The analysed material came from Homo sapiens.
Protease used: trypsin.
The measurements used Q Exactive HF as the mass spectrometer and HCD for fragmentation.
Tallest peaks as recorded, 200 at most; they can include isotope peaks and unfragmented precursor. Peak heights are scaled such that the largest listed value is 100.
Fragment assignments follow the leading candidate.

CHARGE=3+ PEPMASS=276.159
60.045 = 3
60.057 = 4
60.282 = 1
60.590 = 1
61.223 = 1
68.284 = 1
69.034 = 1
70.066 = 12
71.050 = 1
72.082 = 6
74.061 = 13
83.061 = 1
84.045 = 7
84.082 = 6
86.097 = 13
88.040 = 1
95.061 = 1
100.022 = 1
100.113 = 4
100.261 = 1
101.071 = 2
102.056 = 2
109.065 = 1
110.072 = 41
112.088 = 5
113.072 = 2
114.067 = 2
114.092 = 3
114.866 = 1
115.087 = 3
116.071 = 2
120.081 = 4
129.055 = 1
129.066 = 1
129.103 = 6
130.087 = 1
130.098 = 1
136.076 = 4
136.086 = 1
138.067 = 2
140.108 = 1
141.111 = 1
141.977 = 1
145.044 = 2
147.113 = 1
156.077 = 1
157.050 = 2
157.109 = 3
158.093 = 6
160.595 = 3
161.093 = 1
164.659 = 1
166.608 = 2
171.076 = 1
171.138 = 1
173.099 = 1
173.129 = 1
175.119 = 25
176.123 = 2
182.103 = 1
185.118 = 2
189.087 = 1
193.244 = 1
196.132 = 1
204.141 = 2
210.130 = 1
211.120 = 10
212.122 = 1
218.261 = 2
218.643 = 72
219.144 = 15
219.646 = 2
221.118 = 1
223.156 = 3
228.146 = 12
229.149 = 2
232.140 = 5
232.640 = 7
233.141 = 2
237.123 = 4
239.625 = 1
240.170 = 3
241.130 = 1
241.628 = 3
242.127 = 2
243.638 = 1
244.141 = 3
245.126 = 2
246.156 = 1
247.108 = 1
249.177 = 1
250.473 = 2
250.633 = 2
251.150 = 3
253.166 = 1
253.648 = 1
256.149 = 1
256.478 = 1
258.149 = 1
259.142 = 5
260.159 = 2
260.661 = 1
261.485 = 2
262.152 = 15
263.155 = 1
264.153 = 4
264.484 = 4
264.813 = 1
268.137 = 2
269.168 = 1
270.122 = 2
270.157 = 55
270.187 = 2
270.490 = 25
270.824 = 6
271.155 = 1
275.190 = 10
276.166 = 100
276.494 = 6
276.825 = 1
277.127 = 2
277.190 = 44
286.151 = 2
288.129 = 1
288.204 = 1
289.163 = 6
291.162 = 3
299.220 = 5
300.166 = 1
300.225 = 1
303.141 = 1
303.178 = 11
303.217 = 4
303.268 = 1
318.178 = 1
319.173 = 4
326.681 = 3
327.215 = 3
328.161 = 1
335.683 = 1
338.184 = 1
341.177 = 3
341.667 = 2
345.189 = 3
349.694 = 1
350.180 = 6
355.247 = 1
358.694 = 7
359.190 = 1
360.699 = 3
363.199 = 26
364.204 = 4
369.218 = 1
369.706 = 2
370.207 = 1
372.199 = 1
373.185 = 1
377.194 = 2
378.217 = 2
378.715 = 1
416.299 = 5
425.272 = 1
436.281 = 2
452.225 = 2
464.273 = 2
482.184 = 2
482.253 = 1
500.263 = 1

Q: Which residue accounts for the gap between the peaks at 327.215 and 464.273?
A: Here the gap is 137.058, a match for histidine (H) with its residue mass of 137.059.

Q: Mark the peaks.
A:
y1 +R	175.12
y2 +S	262.15
y3 +T	363.20
y3 2+	182.10
y4 +H	500.26
y4 2+	250.63
y5 2+ +V	300.17
y6 2+ +R	378.22
b2 +AR	228.15
b3 +V	327.22
b4 +H	464.27
b4 2+	232.64
b6 2+ +TS	326.68
y1-H2O	157.11
y1-NH3	158.09
y2-H2O	244.14
y2-NH3	245.13
y3-H2O	345.19
y3-H2O 2+	173.10
y4-H2O	482.25
y4-H2O 2+	241.63
y5-H2O 2+	291.16
y6-NH3 2+	369.71
b2-NH3	211.12
a3	299.22
a4	436.28
precursor-H2O 3+	270.16
internal TS-CO	161.09
internal TS-H2O	171.08
internal TS	189.09
internal VHT	338.18
immonium S	60.05
immonium V	72.08
immonium T	74.06
immonium H	110.07
immonium R-NH3	112.09
y1 iso1	176.12
b2-NH3 iso1	212.12
b2 iso1	229.15
b4 2+ iso1	233.14
y4-H2O 2+ iso1	242.13
y2 iso1	263.16
precursor-H2O 3+ iso1	270.49
precursor-H2O 3+ iso2	270.82
a3 iso1	300.23
y3 iso1	364.20
y6-NH3 2+ iso1	370.21
y6 2+ iso1	378.72

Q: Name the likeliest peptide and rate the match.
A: ARVHTSR
Estimated probability: 99%

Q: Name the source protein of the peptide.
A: Aspartate--tRNA ligase, cytoplasmic (DARS1, P14868), residues 64 to 70.